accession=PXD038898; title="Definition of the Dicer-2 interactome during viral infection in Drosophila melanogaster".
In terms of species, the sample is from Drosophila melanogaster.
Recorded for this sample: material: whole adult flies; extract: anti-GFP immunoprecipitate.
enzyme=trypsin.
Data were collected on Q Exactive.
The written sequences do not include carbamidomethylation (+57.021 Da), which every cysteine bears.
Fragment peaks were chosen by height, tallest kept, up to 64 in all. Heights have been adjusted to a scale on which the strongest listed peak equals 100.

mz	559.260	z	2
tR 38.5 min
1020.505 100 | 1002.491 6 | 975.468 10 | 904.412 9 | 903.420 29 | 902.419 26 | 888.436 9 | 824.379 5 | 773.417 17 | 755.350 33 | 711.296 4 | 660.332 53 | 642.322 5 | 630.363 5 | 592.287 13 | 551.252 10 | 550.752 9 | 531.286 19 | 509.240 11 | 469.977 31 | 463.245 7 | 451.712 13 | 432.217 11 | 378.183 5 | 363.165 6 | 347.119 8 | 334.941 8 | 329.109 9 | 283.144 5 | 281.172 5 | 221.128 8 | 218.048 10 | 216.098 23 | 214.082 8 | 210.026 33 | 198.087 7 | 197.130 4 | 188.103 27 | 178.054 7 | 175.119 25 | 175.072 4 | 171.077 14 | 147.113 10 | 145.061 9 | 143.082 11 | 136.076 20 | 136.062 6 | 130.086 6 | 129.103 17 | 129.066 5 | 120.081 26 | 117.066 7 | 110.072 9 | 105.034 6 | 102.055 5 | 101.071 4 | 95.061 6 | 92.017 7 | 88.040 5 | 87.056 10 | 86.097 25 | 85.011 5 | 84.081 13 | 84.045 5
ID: NTFYECKR
Probability correct: 0.95
Modified residues: only the fixed ones | Calculated mass: 1116.5022 Da | Explained intensity: 34% | Bonds covered: 5 of 7 | Protein: Cytochrome c oxidase assembly factor 5 (Dmel\CG13018, Q4V429) | Order taken from the database: N1-T2, C6-K7
Peak identities: 175.12 -> y1, 463.25 -> y3, 592.29 -> y4, 755.35 -> y5, 378.18 -> y5²⁺, 902.42 -> y6, 451.71 -> y6²⁺, 216.10 -> b2, 363.17 -> b3, 198.09 -> b2-H2O, 87.06 -> a1, 188.10 -> a2, 84.05 -> imm(E-H2O), 84.08 -> imm(K-NH3), 102.06 -> imm(E), 120.08 -> imm(F), 136.08 -> imm(Y), 903.42 -> y6 13C